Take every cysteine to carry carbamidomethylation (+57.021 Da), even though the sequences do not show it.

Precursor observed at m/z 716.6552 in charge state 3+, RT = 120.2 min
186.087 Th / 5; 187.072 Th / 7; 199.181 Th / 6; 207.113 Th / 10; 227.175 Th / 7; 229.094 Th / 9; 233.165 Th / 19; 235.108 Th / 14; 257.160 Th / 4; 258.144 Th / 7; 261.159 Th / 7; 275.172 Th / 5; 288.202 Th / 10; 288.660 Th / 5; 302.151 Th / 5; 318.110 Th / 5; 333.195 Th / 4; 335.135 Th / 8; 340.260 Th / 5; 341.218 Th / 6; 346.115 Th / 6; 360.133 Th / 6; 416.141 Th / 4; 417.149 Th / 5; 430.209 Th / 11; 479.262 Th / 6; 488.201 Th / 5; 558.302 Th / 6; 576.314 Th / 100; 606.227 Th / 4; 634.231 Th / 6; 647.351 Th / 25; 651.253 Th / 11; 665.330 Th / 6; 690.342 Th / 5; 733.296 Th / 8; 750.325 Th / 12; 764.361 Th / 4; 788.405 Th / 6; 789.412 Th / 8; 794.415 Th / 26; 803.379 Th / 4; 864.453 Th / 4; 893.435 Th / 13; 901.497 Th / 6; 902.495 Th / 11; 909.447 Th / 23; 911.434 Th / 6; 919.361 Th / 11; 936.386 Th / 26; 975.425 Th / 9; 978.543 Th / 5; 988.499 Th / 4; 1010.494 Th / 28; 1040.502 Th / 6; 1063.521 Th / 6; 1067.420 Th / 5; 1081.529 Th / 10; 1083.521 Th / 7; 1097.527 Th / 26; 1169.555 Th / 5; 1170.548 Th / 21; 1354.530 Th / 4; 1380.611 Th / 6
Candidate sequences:
* YAACNAVGQ[+0.9840]MATDFAPGFQK (prob. 0.98)
Modifications: deamidation on Q9 | Formula: C94H138N24O30S2 | Monoisotopic mass: 2146.9452 Da | Precursor error: -0.7 ppm | From protein: Importin-5 (IPO5, O00410) | Position in protein: 417-436 | Order not fixed by the main ion series: Y1-A2, A3-A6, G8-Q9, G17-F18, Q19-K20
Peak annotations: 186.087 [internal NA] | 187.072 [internal GQ[+0.9840]] | 207.113 [a(2)] | 235.108 [b(2)] | 257.160 [y(2)-H2O] | 258.144 [y(2)-NH3] | 275.172 [y(2)] | 288.660 [y(5)++] | 302.151 [internal PGF] | 318.110 [internal GQ[+0.9840]M] | 346.115 [internal ACN] | 430.209 [internal PGFQ] | 479.262 [y(4)] | 576.314 [y(5)] | 634.231 [b(6)-NH3] | 647.351 [y(6)] | 651.253 [b(6)] | 733.296 [b(7)-NH3] | 750.325 [b(7)] | 794.415 [y(7)] | 909.447 [y(8)] | 919.361 [b(9)-NH3] | 936.386 [b(9)] | 1010.494 [y(9)] | 1063.521 [y(10)-H2O] | 1067.420 [b(10)] | 1081.529 [y(10)] | 1354.530 [b(13)]

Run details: Organism of origin: Homo sapiens. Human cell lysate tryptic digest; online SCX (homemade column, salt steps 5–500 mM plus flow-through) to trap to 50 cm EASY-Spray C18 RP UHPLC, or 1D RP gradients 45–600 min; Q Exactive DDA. The sample: run type: fraction series; material: cell lysate tryptic digest; method: 2D SCX-RP UHPLC-MS/MS, long gradients; fraction: SCX 20 mM salt step. The protein sample was treated with trypsin for digestion. For these spectra the fragmentation method was HCD.